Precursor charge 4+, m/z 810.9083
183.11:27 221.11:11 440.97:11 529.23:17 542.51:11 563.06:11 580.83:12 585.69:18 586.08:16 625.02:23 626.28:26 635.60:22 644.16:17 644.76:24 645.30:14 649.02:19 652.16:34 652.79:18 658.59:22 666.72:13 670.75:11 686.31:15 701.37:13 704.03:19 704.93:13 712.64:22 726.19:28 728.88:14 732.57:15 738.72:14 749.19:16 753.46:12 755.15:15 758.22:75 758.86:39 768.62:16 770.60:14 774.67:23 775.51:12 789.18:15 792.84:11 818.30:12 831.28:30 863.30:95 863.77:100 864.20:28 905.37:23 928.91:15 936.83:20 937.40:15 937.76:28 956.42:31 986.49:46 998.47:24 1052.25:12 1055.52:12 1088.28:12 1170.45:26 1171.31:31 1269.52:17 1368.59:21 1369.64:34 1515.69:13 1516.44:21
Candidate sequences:
- IRQEVSAGDVDVVM[+15.9949]PIPDSSRPAAM[+15.9949]QVANR [fairly high, 90%]
PTMs: oxidation on M14 and oxidation on M25 | Molecular formula: C134H226N42O47S2 | Monoisotopic mass: 3239.6027 Da | Error: +0.4 ppm | Intensity explained: 34% | Cleavages seen: 7 of 29 | Organism: Cupriavidus necator | Neutral mass: 3239.604 Da | Order not fixed by the main ion series: I1-V5, S6-D9, M14-P22, A23-R30
Fragment ions: y17++ at 936.83; y17+++ at 625.02; y18++ at 986.49; b5+ at 626.28; b9+ at 956.42; b10+ at 1055.52; b11+ at 1170.45; b11++ at 585.69; b12+ at 1269.52; b12++ at 635.60; b13+ at 1368.59; b22+++ at 789.18; y12++ or y18-H2O+++ at 652.16; b14++ or y14++ at 758.22; y16++ or b16++ at 863.30; y14+ or b14+ at 1515.69

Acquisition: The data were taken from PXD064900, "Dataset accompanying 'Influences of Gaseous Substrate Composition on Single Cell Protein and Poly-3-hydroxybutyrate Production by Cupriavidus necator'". The sample originates from Cupriavidus necator H16. The sample: strain: H16 (ATCC 17699); material: cell pellet; medium: defined minimal medium DSM 55 modified. Cleaved with trypsin. Spectrometer: Orbitrap Fusion Lumos. Fragment m/z values are accurate only to about 0.5.